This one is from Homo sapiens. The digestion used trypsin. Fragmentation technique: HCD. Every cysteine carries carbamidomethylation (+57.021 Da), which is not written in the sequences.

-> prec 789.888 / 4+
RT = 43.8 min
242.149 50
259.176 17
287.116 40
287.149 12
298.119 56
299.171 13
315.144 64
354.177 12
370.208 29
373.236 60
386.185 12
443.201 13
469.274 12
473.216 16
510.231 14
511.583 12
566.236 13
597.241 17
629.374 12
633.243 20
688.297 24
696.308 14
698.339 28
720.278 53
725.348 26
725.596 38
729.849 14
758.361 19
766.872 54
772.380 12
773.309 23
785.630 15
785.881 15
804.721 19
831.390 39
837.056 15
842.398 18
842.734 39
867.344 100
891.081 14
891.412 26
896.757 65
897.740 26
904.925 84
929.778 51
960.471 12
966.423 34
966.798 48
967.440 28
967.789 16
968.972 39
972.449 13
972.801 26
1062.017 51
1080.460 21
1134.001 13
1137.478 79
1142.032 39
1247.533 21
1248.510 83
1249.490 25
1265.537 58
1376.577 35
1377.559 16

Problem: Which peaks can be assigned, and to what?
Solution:
| m/z | ion |
|---|---|
| 373.236 | y6++ |
| 698.339 | y11++ |
| 766.872 | y12++ +H |
| 511.583 | y12+++ |
| 831.390 | y13++ +E |
| 904.925 | y14++ +F |
| 968.972 | y15++ +K |
| 1062.017 | y16++ +W |
| 1142.032 | y17++ +C |
| 842.398 | y19+++ +NK |
| 896.757 | y20+++ +Y |
| 929.778 | y21+++ +V |
| 242.149 | b3 +AGL |
| 370.208 | b4 +Q |
| 469.274 | b5 +V |
| 629.374 | y5-NH3 |
| 758.361 | y12-NH3++ |
| 960.471 | y15-NH3++ |
| 785.630 | precursor-NH3++++ |
| 299.171 | int. GLQ |
| 566.236 | int. YNKC |
| 785.881 | precursor-NH3++++ isotope |
| 842.734 | y19+++ isotope |

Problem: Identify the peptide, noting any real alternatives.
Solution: AGLQVYNKCWKFEHCNFNDVTTRLR
Probability correct: 0.99

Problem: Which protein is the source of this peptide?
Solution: CD59 glycoprotein (CD59, P13987), residues 56 to 80.

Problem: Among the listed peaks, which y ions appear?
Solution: y6, y11, y12, y13, y14, y15, y16, y17, y19, y20 and y21.

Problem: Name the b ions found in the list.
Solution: b3, b4 and b5.

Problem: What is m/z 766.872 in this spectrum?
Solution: m/z: 766.872 | Ion: y12++ | Description: the last 12 residues (HCNFNDVTTRLR), charge 2+